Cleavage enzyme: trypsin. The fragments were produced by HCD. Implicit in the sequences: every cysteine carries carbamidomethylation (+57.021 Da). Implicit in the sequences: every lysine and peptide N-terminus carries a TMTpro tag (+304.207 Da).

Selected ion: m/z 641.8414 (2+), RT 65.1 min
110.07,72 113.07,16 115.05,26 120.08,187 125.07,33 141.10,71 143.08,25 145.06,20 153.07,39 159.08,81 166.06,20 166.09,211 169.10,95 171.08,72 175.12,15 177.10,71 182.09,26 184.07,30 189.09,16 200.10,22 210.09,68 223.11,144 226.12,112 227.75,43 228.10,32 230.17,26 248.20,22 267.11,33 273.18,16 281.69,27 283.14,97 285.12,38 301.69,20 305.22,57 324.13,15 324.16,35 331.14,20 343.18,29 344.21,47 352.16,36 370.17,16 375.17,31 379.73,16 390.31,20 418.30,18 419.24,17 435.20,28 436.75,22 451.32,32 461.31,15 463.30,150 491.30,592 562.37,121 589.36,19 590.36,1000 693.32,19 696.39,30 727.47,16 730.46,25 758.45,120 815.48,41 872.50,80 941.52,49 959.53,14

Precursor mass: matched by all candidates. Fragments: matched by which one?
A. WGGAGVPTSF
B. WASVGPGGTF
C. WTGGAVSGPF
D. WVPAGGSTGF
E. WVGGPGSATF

D, which is WVPAGGSTGF.

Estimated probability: 99%
Identified fragments: 115.05 = internal-GG | 120.08 = Imm-F | 141.10 = internal-PA-CO | 145.06 = internal-GS | 159.08 = internal-TG | 166.09 = y1 | 169.10 = internal-PA | 171.08 = internal-ST-H2O | 189.09 = internal-ST | 223.11 = y2 | 226.12 = internal-PAG | 283.14 = internal-PAGG | 305.22 = intact tag | 324.16 = y3 | 370.17 = internal-PAGGS | 463.30 = a1 | 491.30 = b1 | 562.37 = a2 | 590.36 = b2 | 693.32 = y8 | 730.46 = a4 | 758.45 = b4 | 815.48 = b5 | 872.50 = b6 | 941.52 = b7-H2O | 959.53 = b7